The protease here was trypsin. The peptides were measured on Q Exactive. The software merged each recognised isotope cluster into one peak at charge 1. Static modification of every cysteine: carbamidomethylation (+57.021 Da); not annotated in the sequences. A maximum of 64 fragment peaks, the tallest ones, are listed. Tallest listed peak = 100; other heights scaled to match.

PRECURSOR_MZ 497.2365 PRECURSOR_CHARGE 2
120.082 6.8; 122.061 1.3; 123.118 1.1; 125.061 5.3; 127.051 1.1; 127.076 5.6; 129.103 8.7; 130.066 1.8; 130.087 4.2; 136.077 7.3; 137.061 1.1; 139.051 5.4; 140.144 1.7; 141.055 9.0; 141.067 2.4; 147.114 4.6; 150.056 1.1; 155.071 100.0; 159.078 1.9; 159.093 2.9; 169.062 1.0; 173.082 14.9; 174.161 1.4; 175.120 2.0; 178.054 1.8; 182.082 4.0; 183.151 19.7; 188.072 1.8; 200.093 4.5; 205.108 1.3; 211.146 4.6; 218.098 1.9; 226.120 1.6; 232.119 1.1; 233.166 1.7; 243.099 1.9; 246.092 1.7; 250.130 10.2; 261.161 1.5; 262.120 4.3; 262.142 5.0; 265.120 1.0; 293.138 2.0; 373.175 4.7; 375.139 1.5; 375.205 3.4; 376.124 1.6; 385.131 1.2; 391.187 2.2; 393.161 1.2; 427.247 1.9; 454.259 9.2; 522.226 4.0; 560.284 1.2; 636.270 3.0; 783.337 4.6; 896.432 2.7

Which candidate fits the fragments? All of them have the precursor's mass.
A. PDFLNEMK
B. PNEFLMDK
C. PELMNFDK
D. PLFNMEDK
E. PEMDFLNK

Candidate D: PLFNMEDK. b and y ion matches: 2 for A, 3 for B, 3 for C, 8 for D and 3 for E.

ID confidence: strong
Peak identities: 147.11 [y1 +K]; 262.14 [y2 +D]; 391.19 [y3 +E]; 522.23 [y4 +M]; 636.27 [y5 +N]; 783.34 [y6 +F]; 896.43 [y7 +L]; 211.15 [b2 +PL]; 129.10 [y1-H2O]; 130.09 [y1-NH3]; 373.18 [y3-H2O]; 183.15 [a2]; 375.14 [internal NME]; 375.21 [internal LFN]; 393.16 [internal FNM]; 120.08 [Imm-F]